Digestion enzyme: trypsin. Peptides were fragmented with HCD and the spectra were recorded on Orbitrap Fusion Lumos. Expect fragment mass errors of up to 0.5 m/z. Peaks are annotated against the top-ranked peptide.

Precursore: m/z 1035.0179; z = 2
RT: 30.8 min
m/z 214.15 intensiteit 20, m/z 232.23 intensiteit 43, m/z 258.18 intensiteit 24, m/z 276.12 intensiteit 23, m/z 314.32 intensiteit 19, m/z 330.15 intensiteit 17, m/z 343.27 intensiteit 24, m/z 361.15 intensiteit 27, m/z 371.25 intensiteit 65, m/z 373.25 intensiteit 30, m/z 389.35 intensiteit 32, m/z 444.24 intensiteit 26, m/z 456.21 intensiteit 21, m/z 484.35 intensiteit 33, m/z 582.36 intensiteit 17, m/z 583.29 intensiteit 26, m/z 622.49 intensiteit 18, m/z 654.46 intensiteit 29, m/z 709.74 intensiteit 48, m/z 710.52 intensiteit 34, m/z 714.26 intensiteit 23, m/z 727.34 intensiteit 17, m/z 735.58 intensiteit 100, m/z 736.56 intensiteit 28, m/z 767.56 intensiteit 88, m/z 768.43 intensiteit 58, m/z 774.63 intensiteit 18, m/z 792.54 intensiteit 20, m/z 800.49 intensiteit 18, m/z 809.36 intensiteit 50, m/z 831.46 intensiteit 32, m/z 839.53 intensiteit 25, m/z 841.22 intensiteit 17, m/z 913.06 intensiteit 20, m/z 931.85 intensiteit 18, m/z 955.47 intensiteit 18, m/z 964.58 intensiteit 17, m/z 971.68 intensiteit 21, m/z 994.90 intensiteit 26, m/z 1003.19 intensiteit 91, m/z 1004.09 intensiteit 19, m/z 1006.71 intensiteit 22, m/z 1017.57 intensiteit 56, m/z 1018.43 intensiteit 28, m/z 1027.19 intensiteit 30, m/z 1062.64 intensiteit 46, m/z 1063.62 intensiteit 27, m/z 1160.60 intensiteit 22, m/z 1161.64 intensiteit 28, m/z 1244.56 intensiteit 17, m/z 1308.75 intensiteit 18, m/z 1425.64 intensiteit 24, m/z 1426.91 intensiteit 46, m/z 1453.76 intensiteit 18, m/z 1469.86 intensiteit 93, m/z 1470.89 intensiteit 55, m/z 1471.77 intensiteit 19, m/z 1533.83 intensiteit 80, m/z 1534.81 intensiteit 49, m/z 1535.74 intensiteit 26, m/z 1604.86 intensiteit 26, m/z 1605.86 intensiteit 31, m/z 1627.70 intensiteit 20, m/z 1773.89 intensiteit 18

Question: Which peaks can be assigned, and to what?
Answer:
mz,ion
232.23,y2
484.35,y4
583.29,y5
654.46,y6
767.56,y7
1062.64,y10
1161.64,y11
1308.75,y12
1533.83,y14
841.22,y15++
276.12,b3
389.35,b4
214.15,y2-H2O
330.15,y3-NH3
258.18,b3-H2O
371.25,b4-H2O
1063.62,y10 isotope
1534.81,y14 isotope

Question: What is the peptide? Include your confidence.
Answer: SSTLFPQM[Oxidation]VGHTIAVHDGR, 99%

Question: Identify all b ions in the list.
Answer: b3 and b4.

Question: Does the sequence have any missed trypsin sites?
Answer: No site was missed.